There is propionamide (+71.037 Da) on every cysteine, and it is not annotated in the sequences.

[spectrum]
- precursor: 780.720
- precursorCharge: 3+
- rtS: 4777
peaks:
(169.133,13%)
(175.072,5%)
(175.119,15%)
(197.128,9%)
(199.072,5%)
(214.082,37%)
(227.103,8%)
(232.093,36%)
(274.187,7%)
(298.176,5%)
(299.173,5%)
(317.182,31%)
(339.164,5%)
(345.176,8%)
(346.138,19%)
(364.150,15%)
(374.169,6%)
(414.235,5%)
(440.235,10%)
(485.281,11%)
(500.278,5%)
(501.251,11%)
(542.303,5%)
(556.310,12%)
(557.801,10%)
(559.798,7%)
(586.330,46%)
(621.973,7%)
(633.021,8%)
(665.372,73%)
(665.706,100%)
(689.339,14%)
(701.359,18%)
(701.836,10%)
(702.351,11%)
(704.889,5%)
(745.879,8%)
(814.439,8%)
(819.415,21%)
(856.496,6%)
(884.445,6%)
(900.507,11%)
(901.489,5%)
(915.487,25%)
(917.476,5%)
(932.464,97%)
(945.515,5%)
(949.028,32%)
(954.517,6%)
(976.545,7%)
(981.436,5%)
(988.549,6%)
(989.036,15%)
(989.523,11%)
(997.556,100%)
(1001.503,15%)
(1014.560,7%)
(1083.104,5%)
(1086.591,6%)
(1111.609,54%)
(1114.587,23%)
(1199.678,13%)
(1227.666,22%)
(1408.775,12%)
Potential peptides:
- ESFLPEFISGDFDSIRPEVR: 0.99
Formula: C106H158N26O34; Monoisotopic mass: 2339.1434 Da; Intensity explained: 19%; Bonds covered: 10 of 19; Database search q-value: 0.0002; Observed mass: 2339.138 Da; Order not fixed by the main ion series: E1-F3, P5-E6, S9-D11, F12-D13, S14-R16, P17-E18
Matched peaks: 175.12: y1, 274.19: y2, 500.28: y4, 856.50: y7, 559.80: y9 2+, 689.34: y12 2+, 745.88: y13 2+, 819.42: y14 2+, 932.46: y16 2+, 364.15: b3, 199.07: b2-H2O, 346.14: b3-H2O

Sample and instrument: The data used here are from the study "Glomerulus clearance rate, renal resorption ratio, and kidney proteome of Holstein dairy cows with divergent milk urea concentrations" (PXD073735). Sample: Bos taurus. Sample conditions: strain: German Holstein; material: kidney cortex and medulla; medium: total mixed ration, 15% crude protein. Proteins were cut into peptides with trypsin. The instrument in this experiment was Q Exactive HF.